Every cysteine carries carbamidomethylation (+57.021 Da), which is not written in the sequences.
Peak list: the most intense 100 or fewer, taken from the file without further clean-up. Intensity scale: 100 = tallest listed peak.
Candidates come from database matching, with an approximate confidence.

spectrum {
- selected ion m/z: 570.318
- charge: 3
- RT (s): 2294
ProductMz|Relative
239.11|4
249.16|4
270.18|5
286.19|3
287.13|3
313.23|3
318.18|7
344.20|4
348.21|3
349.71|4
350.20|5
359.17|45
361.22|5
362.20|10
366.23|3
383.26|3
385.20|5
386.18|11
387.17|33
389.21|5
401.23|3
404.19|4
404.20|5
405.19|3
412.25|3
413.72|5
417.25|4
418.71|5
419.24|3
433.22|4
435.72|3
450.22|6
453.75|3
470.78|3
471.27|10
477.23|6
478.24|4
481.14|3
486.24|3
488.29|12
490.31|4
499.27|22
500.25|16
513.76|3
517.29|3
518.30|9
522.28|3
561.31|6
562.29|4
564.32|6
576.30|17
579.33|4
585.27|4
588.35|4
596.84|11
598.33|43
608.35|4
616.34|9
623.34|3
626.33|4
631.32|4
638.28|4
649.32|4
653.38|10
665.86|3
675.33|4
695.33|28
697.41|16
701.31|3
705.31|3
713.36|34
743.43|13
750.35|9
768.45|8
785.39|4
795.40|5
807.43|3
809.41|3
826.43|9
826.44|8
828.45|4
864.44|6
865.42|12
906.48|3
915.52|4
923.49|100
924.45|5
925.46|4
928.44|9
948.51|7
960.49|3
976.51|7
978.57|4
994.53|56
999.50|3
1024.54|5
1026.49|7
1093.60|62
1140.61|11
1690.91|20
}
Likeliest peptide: QAGFLVVAPLHVDSQK [0.99]
PTMs: none | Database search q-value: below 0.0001 | Observed mass: 1707.932 Da
Fragment ions: y3 (362.20), y4 (477.23), y4(2+) (239.11), y5 (576.30), y6 (713.36), y7 (826.44), y7(2+) (413.72), y8 (923.49), y9 (994.53), y10 (1093.60), y11(2+) (596.84), y12(2+) (653.38), b4 (404.19), b6 (616.34), y3-18 (344.20), y7-17 (809.41), y8-17 (906.48), y9-18 (976.51), b4-18 (386.18), b4-17 (387.17), b5-18 (499.27), b5-17 (500.25), b6-18 (598.33), b7-18 (697.41), b8-18 (768.45), b10-18 (978.57), b12-17(2+) (608.35), b13-17(2+) (665.86), parent-18(3+) (564.32), int(VVA) (270.18), int(GFL) (318.18), int(PLH) (348.21), int(LVVA) (383.26), int(GFLV) (417.25), int(APLH) (419.24)

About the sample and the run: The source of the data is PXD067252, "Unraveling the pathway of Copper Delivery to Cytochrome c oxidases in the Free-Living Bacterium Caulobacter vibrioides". Sample: Caulobacter vibrioides NA1000. Proteolytic enzyme: trypsin. Spectra from timsTOF Pro.